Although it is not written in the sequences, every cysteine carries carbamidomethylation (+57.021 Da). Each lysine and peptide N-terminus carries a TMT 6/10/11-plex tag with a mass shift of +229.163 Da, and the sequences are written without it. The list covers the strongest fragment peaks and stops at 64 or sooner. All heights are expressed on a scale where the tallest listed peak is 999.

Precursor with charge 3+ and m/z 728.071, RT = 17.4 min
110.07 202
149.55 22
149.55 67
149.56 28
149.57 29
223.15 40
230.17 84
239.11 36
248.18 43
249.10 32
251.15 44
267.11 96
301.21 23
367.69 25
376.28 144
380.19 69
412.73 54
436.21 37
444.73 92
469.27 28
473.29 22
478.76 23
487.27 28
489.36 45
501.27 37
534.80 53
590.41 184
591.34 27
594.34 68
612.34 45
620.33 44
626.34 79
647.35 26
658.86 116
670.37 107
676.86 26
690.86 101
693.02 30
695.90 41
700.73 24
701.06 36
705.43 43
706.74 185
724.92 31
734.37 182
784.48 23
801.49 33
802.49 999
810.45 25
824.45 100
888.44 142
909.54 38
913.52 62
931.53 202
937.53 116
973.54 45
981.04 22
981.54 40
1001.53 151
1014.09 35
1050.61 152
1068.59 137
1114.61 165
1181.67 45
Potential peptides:
1. AATM[Oxidation]NPGILHEPDTIK: near certain, 99%
PTMs: oxidation on M4; Elemental formula: C90[13C]8H162N22[15N]2O29S; Bonds covered: 13 of 15; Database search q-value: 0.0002; From protein: Exportin-1 C-terminal domain-containing protein (CTHT_0002400, G0RZB7); Position in protein: 634-649; Protein's organism: Chaetomium thermophilum; Precursor neutral mass: 2181.191 Da; Residues the ladder does not order: A2-T3, P6-G7
Matched peaks: y5 at 802.49 | imm H at 110.07 | y6 at 931.53 | parent-CH4SO 3+ at 706.74 | y3 at 590.41 | b5 at 734.37 | b9 at 1114.61 | b9-CH4SO at 1050.61 | b8 at 1001.53 | y1 at 376.28 | b7 at 888.44 | y7 at 1068.59 | b8-CH4SO at 937.53 | b5-CH4SO at 670.37 | b11 2+ at 690.86 | b7-CH4SO at 824.45 | HE internal at 267.11 | whole tag at 230.17 | b10 2+ at 626.34 | LHE internal at 380.19 | y6-H2O at 913.52 | y7 2+ at 534.80 | a8 at 973.54 | y2 at 489.36 | y8 at 1181.67 | b4 at 620.33 | LH internal at 251.15 | y4 at 705.43 | LH-CO internal at 223.15 | HE-CO internal at 239.11 | HE-H2O internal at 249.10 | y11 2+ at 724.92 | y8 2+ at 591.34 | PGILHE internal at 647.35 | b1 at 301.21 | y5-H2O at 784.48 | b3 at 473.29

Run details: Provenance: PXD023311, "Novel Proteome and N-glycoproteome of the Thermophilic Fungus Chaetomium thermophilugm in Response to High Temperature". The sample was taken from Thermochaetoides thermophila. Peptides were generated by digestion with trypsin. The instrument in this experiment was Q Exactive Plus; ions were fragmented by HCD.